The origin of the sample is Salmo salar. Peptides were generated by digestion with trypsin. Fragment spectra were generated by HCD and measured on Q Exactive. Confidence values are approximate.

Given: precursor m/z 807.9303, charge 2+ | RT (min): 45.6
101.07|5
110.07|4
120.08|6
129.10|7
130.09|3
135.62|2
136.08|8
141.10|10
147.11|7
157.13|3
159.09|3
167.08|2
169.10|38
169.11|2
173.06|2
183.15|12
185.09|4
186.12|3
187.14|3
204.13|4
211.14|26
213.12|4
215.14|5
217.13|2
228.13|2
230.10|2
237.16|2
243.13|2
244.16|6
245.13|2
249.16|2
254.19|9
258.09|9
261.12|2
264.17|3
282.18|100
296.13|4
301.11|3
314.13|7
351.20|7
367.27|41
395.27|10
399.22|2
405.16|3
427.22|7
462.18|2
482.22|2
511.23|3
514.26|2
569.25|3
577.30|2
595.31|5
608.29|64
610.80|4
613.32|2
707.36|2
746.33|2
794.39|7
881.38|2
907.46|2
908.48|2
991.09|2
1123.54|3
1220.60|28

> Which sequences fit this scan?
LPAIPSEISVPC[+57.0215]FGK
Certainty: 99%
Could also be: nothing close

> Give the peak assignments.
282.18 (b3) | 608.29 (y5) | 367.27 (a4) | 169.10 (internal PA) | 1220.60 (y11) | 211.14 (b2) | 183.15 (a2) | 395.27 (b4) | 141.10 (internal PA-CO) | 258.09 (internal PC[+57.0215]) | 254.19 (a3) | 314.13 (internal PSE) | 351.20 (y3) | 129.10 (y1-H2O) | 147.11 (y1) | 427.22 (internal IPSE) | 794.39 (y7) | 120.08 (immonium F) | 595.31 (internal PAIPSE) | 215.14 (internal EI-CO) | 185.09 (internal PS) | 296.13 (internal PSE-H2O) | 610.80 (y11++) | 204.13 (y2) | 264.17 (b3-H2O) | 130.09 (y1-NH3) | 405.16 (internal PC[+57.0215]F) | 186.12 (y2-H2O) | 1123.54 (y10) | 511.23 (y4) | 167.08 (internal PS-H2O) | 707.36 (y6) | 462.18 (internal PC[+57.0215]FG) | 243.13 (internal EI) | 230.10 (internal PC[+57.0215]-CO) | 613.32 (internal PSEISV)